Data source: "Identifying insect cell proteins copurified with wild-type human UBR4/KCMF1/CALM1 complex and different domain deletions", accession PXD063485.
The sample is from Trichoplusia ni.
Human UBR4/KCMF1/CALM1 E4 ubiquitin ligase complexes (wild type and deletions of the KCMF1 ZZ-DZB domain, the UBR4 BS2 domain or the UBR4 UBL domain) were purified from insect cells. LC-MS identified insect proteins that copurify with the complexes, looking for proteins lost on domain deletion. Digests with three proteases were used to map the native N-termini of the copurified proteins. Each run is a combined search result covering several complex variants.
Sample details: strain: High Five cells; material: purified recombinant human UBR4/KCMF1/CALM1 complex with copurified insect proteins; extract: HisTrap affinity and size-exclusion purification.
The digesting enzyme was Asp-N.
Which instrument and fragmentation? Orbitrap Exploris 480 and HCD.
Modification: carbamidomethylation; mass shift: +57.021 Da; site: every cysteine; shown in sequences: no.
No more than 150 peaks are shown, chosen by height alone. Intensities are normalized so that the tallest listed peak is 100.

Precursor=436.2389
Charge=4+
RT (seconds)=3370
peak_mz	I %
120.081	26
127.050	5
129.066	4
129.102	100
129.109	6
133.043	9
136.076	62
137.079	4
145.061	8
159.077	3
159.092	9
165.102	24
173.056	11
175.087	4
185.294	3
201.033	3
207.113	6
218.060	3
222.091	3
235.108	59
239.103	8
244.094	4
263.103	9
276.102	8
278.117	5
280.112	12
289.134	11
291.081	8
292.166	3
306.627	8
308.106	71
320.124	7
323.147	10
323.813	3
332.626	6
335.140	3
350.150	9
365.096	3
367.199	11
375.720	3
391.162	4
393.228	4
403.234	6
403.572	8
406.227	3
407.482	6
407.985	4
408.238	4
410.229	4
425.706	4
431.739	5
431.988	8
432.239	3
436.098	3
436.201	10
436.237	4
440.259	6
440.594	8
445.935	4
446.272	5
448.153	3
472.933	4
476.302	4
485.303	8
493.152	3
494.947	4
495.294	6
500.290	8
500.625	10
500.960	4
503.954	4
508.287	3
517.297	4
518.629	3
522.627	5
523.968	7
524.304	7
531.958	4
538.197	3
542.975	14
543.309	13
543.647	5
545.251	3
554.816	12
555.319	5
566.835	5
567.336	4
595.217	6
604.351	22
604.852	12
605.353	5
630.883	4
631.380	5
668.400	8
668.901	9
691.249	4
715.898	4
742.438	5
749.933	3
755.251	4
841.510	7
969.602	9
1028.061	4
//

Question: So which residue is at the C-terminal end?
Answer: Glycine, i.e. G.

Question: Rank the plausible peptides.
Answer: DGAYKVTRGLWKKYG
Estimated confidence: secure, 99%

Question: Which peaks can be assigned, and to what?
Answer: Imm-Y (136.076); Imm-Y M+1 (137.079); a2 (145.061); Imm-W (159.092); b2 (173.056); y2 (239.103); b3 (244.094); y3 (367.199); y13^4+ (393.228); y10^3+ (403.234); y10^3+ M+1 (403.572); y14^4+ (407.482); p-H2O^4+ (431.739); p-NH3^4+ (431.988); p-NH3^4+ M+1 (432.239); y11^3+ (445.935); y11^3+ M+1 (446.272); y4 (495.294); y12^3+ (500.290); y12^3+ M+1 (500.625); y12^3+ M+2 (500.960); y13^3+ (523.968); y13^3+ M+1 (524.304); y14^3+ (542.975); y14^3+ M+1 (543.309); y14^3+ M+2 (543.647); y9^2+ (554.816); y9^2+ M+1 (555.319); y10^2+ (604.351); y10^2+ M+1 (604.852); y10^2+ M+2 (605.353); y11^2+ (668.400); y11^2+ M+1 (668.901); y12^2+ (749.933)